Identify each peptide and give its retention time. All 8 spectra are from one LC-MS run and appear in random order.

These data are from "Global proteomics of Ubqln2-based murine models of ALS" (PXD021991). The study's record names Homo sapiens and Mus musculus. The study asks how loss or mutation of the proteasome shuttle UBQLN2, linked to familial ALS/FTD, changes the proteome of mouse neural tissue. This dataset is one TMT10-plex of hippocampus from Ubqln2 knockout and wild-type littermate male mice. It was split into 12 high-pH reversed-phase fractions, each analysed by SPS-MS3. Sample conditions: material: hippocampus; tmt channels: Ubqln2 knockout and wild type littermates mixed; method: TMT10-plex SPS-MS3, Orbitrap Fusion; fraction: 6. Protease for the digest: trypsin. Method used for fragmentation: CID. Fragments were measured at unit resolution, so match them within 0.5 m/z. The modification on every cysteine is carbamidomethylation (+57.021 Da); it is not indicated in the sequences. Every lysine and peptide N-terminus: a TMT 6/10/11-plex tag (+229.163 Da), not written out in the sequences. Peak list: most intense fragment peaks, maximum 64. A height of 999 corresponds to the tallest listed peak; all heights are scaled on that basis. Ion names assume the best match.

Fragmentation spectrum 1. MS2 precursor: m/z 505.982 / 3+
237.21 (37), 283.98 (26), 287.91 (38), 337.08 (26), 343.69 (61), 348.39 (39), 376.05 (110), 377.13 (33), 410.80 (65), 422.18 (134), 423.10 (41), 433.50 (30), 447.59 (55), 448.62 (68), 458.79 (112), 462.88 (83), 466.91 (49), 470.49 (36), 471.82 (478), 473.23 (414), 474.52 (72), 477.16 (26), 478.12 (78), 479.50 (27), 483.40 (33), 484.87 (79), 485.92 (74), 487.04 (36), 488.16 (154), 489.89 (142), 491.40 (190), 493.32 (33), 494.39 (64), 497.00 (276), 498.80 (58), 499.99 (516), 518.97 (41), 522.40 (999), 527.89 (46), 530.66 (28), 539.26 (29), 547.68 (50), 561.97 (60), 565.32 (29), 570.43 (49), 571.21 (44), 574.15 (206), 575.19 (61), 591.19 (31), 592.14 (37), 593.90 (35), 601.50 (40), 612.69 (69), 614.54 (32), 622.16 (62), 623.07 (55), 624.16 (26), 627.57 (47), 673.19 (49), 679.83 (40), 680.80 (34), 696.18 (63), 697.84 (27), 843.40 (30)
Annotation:
- y1, 376.05
- y1 iso1, 377.13
- b7^2, 422.18
- b8-H2O^2, 462.88
- b8^2, 471.82
- y2, 473.23
- parent-H2O^3, 499.99
- b9^2, 522.40
- y3, 574.15
- y3 iso1, 575.19
- y4, 673.19
- b6, 696.18
- b7, 843.40
First choice: GPAAAVFVTPK (prob. 90%)
tR = 112.3 min

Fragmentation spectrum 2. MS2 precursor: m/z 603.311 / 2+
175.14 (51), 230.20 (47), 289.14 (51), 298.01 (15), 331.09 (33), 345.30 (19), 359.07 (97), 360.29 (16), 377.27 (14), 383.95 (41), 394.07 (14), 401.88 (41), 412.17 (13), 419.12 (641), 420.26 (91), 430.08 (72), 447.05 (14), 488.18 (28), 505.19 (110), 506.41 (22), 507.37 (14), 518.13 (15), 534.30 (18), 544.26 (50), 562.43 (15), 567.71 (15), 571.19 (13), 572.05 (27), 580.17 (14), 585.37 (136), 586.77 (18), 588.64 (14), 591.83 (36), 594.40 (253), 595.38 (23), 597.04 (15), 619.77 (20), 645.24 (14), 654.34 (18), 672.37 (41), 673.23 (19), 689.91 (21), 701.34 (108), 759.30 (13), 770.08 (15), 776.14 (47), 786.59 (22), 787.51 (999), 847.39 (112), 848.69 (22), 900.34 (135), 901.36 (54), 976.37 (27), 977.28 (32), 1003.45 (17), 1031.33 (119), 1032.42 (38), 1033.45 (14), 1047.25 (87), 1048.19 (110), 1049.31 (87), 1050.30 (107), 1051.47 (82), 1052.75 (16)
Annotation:
- y1, 175.14
- y2-NH3, 289.14
- a1, 331.09
- b1, 359.07
- y3, 419.12
- y3 iso1, 420.26
- b2, 430.08
- b3, 544.26
- parent-H2O^2, 594.40
- b4, 672.37
- b4 iso1, 673.23
- y6, 776.14
- b5, 787.51
- y7, 847.39
- b6, 900.34
- b6 iso1, 901.36
- b7, 1031.33
- b7 iso1, 1032.42
First choice: EANQDLMR (prob. 90%); else EANQDIMR (prob. 5%)
These differ only by I and L, which have the same mass.
tR = 23.6 min

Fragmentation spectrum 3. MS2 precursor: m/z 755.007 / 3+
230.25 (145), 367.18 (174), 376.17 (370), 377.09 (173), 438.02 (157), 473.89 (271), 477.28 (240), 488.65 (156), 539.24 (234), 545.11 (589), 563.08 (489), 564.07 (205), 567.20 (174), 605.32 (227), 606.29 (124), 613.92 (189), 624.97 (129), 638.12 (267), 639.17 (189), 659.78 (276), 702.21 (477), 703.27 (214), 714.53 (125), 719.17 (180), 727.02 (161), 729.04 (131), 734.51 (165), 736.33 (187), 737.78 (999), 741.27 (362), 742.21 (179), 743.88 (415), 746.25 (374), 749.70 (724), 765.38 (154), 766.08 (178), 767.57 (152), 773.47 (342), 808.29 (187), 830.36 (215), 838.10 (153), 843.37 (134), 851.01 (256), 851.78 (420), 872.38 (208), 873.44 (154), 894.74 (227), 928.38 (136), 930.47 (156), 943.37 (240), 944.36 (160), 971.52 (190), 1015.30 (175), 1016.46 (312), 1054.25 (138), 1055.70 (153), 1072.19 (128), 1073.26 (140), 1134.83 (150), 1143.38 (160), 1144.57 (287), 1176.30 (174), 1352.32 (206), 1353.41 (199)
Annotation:
- y1, 376.17
- y2, 477.28
- b8^2, 545.11
- b3, 563.08
- b3 iso1, 564.07
- y3, 605.32
- b9^2, 624.97
- b11-H2O^2 or b11-NH3^2, 741.27
- b11^2, 749.70
- y4, 765.38
- y12^2, 851.01
- y5, 928.38
- y6, 1015.30
First choice: FADGCGHNCSYCQTK (prob. 99%)
tR = 45.0 min

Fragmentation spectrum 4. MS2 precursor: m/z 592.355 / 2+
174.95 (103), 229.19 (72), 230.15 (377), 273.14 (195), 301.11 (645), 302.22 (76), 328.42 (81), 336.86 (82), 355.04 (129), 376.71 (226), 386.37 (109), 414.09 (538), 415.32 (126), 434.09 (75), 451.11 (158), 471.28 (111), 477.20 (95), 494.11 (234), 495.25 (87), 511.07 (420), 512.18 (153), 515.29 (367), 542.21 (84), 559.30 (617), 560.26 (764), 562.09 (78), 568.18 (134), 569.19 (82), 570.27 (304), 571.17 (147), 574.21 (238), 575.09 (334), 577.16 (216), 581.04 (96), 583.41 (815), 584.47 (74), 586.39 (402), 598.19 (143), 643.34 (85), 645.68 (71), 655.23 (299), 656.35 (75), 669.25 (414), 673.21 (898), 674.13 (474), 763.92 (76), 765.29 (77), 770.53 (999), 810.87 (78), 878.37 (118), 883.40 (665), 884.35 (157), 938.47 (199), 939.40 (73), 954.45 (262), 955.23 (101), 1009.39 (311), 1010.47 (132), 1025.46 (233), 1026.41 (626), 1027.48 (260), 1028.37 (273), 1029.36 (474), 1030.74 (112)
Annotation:
- y1, 174.95
- y2-NH3, 229.19
- a1, 273.14
- b1, 301.11
- y4 or b2, 414.09
- y5-NH3, 494.11
- y5-NH3 iso1, 495.25
- y5, 511.07
- y5 iso1, 512.18
- b3, 515.29
- b4-H2O, 568.18
- parent-H2O^2, 583.41
- b4, 586.39
- y6, 598.19
- b5-H2O, 655.23
- b5-H2O iso1, 656.35
- y7, 669.25
- b5, 673.21
- b5 iso1, 674.13
- y8 or b6, 770.53
- y9, 883.40
- y9 iso1, 884.35
- b8, 938.47
- b8 iso1, 939.40
- b9, 1009.39
- b9 iso1, 1010.47
First choice: ALTASPPAAR (prob. 99%)
tR = 37.2 min

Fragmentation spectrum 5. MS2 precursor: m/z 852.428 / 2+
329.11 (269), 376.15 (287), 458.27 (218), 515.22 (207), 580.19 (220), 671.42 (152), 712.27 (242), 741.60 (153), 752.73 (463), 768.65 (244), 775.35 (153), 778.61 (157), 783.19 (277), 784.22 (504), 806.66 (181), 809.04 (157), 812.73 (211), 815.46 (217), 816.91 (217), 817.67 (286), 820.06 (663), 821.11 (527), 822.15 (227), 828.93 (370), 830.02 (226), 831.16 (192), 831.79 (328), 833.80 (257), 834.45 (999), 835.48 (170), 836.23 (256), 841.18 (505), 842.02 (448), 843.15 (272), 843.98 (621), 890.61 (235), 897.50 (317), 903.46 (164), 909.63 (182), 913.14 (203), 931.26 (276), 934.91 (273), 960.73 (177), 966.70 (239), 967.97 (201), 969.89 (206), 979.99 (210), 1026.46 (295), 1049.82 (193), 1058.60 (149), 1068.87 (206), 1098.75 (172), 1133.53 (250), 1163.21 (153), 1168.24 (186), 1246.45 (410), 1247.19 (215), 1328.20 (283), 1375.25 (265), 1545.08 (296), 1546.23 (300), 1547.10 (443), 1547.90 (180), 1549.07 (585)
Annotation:
- b1, 329.11
- y1, 376.15
- b2, 458.27
- b3, 515.22
- y4, 783.19
- b7-H2O, 903.46
- y7, 1026.46
- y9, 1246.45
First choice: VEGYGSVCSCK (prob. 99%)
tR = 60.0 min

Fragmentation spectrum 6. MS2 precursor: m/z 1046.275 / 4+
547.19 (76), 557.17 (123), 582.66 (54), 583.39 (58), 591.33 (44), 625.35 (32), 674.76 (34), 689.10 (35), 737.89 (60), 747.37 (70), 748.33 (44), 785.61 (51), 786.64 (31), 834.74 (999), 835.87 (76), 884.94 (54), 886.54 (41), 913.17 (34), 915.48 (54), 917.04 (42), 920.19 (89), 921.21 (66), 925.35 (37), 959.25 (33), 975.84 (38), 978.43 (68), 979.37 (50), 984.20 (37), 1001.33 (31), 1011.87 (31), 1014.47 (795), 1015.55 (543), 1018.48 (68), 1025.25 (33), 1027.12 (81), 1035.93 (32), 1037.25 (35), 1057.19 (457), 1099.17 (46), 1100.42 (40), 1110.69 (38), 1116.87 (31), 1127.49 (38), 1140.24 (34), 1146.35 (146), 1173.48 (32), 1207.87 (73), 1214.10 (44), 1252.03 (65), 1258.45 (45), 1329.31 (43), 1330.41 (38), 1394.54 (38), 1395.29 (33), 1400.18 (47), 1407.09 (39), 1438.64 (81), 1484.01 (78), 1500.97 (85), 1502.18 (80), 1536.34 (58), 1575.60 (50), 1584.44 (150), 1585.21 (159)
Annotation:
- b5, 747.37
- b5 iso1, 748.33
- y13^2, 834.74
- b7, 915.48
- b8, 1014.47
- b8 iso1, 1015.55
- b18^2 or y27^3, 1057.19
- y30^3, 1146.35
- y24^2, 1438.64
- b27-H2O^2, 1500.97
- y27^2 or b29-H2O^2, 1584.44
First choice: TVSETPAVPPVSEDEDDDDDATPPPVIAPRPEHTK (prob. 99%)
tR = 120.2 min

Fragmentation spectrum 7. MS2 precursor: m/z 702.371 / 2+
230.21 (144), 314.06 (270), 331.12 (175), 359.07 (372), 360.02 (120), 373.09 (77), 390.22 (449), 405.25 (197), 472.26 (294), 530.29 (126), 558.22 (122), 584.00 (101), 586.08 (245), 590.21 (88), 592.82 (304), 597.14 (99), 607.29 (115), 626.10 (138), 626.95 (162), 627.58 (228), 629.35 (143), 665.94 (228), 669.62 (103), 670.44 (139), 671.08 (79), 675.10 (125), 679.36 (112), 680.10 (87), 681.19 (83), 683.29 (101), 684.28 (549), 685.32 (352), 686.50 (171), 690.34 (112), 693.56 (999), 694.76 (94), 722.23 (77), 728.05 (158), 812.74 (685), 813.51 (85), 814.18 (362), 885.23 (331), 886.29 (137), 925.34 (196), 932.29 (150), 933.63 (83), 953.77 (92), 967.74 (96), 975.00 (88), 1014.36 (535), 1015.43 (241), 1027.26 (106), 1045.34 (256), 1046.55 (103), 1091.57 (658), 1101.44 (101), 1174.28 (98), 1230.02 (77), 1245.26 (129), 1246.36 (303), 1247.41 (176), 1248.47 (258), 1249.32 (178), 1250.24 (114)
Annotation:
- a1, 331.12
- b1, 359.07
- b1 iso1, 360.02
- y4-NH3, 373.09
- y4, 390.22
- b2, 472.26
- a3, 558.22
- b3, 586.08
- y6, 590.21
- b4-H2O, 683.29
- b4-NH3, 684.28
- parent-H2O^2, 693.56
- b5, 814.18
- b6, 885.23
- b6 iso1, 886.29
- y9, 932.29
- b7, 1014.36
- b7 iso1, 1015.43
- y10-H2O, 1027.26
- y10, 1045.34
- b8, 1101.44
First choice: EINDLAESGAR (prob. 99%)
tR = 49.6 min

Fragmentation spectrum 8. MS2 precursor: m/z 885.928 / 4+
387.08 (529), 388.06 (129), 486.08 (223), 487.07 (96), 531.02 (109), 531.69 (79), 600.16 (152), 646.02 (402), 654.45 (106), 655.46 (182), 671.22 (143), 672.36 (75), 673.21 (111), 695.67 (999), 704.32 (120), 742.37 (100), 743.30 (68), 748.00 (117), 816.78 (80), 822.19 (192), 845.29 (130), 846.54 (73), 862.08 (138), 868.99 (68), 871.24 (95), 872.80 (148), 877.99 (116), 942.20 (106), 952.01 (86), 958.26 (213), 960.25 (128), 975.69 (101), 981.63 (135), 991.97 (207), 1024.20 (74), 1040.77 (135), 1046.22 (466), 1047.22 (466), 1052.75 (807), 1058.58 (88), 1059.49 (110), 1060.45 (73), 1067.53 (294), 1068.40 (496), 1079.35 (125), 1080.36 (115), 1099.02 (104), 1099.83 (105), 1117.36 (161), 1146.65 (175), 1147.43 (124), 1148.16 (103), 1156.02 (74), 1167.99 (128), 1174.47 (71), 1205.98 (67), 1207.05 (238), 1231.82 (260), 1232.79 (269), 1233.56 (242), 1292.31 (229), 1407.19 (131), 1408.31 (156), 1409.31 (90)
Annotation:
- y3, 387.08
- y3 iso1, 388.06
- y4, 486.08
- y4 iso1, 487.07
- y5, 600.16
- y6, 671.22
- y6 iso1, 672.36
- y7, 742.37
- y8, 871.24
- b16^2, 942.20
- y9, 958.26
- y18^2, 960.25
- y19^2, 1024.20
- b18-H2O^2, 1046.22
- y10, 1059.49
- y10 iso1, 1060.45
- y20^2, 1067.53
- b9, 1079.35
- b19^2, 1099.02
- y21^2, 1117.36
- b20-H2O^2, 1146.65
- b20^2, 1156.02
- y22^2, 1167.99
- b21^2, 1205.98
- y23^2, 1231.82
- b23^2, 1292.31
First choice: SSDASSESVQTVSQMEVQSLTATSEAANVPDR (prob. 99%)
tR = 134.2 min